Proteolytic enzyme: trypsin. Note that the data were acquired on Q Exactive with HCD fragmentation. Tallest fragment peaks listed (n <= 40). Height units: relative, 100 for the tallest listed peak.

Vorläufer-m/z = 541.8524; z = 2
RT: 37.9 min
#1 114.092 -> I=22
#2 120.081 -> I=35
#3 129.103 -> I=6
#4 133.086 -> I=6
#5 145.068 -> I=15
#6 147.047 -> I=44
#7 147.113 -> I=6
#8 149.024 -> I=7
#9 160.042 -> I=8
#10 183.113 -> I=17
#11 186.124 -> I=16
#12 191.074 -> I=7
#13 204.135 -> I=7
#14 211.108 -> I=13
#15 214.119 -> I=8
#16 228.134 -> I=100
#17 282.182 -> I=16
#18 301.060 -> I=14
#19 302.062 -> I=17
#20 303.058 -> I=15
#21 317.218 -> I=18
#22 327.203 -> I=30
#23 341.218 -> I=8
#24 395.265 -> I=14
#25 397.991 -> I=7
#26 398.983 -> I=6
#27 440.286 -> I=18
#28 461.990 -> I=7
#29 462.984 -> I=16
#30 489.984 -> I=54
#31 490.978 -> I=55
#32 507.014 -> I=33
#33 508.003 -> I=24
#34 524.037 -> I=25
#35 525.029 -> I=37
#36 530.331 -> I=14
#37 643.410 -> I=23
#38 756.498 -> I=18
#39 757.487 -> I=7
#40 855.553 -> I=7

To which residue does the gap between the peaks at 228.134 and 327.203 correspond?
A gap of 99.069 fits valine (V), residue mass 99.068.

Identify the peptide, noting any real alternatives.
* LNVLINVLGK | confident, 99%

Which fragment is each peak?
y1: 147.11
y2: 204.14
y3: 317.22
y5: 530.33
y6: 643.41
y7: 756.50
b2: 228.13
b3: 327.20
b4: 440.29
y1-18: 129.10
y2-18: 186.12
b2-17: 211.11
internal LIN: 341.22

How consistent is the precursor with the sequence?
The theoretical m/z is 541.8502, which gives an error of +4.0 ppm.

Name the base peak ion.
The signal at m/z 228.134 is annotated b2: the first 2 residues (LN), charge 1+.

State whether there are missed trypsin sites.
No.